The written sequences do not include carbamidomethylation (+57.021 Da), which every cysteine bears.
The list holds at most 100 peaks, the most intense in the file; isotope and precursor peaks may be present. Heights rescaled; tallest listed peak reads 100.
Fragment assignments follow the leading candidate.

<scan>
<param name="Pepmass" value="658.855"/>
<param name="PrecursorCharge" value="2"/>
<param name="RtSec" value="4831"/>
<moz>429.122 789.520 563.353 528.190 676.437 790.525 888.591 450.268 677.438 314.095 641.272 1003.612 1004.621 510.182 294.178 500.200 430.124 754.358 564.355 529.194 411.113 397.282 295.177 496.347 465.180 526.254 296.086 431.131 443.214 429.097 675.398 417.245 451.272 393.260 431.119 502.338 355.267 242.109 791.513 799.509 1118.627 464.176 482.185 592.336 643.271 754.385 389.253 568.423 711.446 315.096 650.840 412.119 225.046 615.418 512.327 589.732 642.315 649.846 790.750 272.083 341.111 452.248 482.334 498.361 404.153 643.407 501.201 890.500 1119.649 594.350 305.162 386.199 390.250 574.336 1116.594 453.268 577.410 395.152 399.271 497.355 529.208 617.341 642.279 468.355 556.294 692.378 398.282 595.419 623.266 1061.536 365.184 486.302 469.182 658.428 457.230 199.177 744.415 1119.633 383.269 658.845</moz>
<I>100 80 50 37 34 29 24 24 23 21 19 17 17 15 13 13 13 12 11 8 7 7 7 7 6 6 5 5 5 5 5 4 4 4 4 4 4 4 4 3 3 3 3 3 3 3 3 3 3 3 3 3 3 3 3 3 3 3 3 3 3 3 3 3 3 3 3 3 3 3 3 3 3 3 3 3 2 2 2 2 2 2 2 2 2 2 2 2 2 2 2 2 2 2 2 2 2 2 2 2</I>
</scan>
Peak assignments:
* 294.178 = y2
* 296.086 = b3-H2O
* 314.095 = b3
* 315.096 = b3 M+1
* 411.113 = b4-H2O
* 412.119 = b4-H2O M+1
* 417.245 = int(IGVF)
* 429.122 = b4
* 430.124 = b4 M+1
* 431.131 = b4 M+2
* 443.214 = int(DDVI)
* 450.268 = y4
* 451.272 = y4 M+1
* 510.182 = b5-H2O
* 528.190 = b5
* 529.194 = b5 M+1
* 563.353 = y5
* 564.355 = y5 M+1
* 623.266 = b6-H2O
* 641.272 = b6
* 642.279 = b6 M+1
* 649.846 = precursor-H2O++
* 676.437 = y6
* 677.438 = y6 M+1
* 754.358 = b7
* 789.520 = y7
* 790.525 = y7 M+1
* 888.591 = y8
* 1003.612 = y9
* 1004.621 = y9 M+1
* 1118.627 = y10
* 1119.633 = y10 M+1
Top candidate: (+26.02)-DGDDVIIIGVFK
Confidence: 0.85
Modified residues: an acetaldehyde adduct on the N-terminus; Calculated monoisotopic mass: 1315.7024 Da; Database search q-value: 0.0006; Protein's organism: Homo sapiens; Measured neutral mass: 1315.695 Da

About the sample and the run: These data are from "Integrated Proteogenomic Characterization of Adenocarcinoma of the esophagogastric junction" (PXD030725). The sample analysed here came from Homo sapiens. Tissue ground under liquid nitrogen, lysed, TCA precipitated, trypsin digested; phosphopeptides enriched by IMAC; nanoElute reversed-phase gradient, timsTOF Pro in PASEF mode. Sample details: material: esophagogastric junction tissue. Digest: trypsin.